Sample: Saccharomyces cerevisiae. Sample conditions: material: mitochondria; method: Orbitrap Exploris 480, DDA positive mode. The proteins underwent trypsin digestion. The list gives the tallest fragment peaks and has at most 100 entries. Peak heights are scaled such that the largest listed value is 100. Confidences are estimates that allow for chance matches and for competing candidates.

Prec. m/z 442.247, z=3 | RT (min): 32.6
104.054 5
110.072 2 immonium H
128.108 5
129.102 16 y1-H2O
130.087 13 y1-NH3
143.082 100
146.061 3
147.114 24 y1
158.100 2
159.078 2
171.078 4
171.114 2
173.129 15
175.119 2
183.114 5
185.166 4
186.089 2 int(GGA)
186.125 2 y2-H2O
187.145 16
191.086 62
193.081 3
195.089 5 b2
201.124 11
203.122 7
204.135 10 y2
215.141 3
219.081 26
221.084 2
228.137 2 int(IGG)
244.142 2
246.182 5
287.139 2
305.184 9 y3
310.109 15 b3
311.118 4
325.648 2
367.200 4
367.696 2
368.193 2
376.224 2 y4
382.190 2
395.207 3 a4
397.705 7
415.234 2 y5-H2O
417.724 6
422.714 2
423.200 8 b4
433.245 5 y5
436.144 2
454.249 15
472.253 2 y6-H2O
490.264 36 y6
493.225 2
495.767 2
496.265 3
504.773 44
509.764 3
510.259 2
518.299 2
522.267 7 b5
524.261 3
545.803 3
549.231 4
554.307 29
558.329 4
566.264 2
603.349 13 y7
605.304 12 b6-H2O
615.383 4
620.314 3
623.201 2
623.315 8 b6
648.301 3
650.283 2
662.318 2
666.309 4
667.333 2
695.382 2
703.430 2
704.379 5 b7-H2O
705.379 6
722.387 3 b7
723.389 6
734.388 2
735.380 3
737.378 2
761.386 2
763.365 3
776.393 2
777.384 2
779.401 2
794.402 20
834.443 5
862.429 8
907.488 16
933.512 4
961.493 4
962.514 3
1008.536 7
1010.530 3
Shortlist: {"GHDIVTVIGGATGK": "99%"}
Modifications: none
Molecular formula: C57H97N17O19
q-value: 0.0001
Protein: Tyrosine--tRNA ligase, mitochondrial (MSY1, P48527)
Species: Saccharomyces cerevisiae
Observed mass: 1323.719 Da
Stretches of unproven order: G1-H2